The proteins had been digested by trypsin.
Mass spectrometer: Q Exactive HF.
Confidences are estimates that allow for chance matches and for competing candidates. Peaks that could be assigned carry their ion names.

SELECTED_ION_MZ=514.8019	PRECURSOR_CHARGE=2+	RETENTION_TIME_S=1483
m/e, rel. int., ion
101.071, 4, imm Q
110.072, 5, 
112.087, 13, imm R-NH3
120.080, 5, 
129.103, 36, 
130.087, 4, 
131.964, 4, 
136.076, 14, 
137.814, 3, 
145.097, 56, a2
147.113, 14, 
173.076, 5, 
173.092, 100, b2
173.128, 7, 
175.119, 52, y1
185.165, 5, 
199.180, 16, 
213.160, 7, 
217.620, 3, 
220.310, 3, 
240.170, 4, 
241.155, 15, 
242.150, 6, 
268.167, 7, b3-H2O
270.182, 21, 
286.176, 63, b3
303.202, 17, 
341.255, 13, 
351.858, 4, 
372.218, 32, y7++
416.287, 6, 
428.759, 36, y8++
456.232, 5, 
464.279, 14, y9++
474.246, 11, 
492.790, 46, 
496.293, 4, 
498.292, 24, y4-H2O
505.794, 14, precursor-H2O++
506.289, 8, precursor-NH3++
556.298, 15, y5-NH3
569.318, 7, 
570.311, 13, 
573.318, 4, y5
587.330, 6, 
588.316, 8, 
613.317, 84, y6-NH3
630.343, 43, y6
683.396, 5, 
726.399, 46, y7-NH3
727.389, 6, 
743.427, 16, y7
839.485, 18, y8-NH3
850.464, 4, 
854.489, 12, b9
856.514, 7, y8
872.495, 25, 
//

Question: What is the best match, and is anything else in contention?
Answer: {"TALLGGGQRR": "99%"}

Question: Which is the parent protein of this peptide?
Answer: Propionyl-CoA carboxylase beta chain, mitochondrial (PCCB, P05166), residues 45 to 54.